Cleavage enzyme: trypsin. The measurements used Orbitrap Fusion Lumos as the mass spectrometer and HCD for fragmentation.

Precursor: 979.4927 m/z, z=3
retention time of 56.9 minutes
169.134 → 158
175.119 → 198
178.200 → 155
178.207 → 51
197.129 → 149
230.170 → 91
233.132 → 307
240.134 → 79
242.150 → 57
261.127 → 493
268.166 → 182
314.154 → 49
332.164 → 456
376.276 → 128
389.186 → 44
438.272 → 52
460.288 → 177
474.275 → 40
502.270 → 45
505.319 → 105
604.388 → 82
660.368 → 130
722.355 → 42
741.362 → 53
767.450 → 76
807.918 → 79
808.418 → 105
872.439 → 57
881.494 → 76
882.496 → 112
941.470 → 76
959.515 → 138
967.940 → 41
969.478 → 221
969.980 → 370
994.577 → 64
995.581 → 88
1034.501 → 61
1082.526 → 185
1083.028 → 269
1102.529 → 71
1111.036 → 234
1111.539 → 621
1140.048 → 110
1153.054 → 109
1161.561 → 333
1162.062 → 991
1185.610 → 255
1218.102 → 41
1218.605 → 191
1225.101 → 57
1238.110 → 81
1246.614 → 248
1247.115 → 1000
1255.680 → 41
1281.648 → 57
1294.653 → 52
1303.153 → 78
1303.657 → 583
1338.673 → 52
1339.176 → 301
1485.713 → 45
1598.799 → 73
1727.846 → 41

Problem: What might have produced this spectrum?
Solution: {"M(+15.99)LALGITGPEGHELC(+57.02)RPEAVEAEATLR": "99%"}

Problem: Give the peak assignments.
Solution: y1 175.119, b2-CH4SO 197.129, a2 233.132, int(ALG) 242.150, b2 261.127, b3-CH4SO 268.166, b3-H2O 314.154, b3 332.164, b5-CH4SO 438.272, y4 460.288, a5 474.275, b5 502.270, y6 660.368, y14^2+ 807.918, y14^2+ iso1 808.418, y15^2+ 872.439, y9 959.515, y17^2+ 969.478, y17^2+ iso1 969.980, y19^2+ 1082.526, y19^2+ iso1 1083.028, y20-NH3^2+ 1102.529, y20^2+ 1111.036, y21-NH3^2+ 1153.054, y21^2+ 1161.561, y11 1185.610, y22^2+ 1218.102, y23-NH3^2+ 1238.110, y23^2+ 1246.614, y24-NH3^2+ 1294.653, y24^2+ 1303.153, y25^2+ 1338.673

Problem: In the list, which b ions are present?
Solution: b2, b3 and b5.

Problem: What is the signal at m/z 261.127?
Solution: The ion b2 gives the peak at m/z 261.127; it corresponds to the first 2 residues (ML), charge 1+.

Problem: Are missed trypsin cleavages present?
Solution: It has none.

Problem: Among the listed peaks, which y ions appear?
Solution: y1, y4, y6, y9, y11, y14, y15, y17, y19, y20, y21, y22, y23, y24 and y25.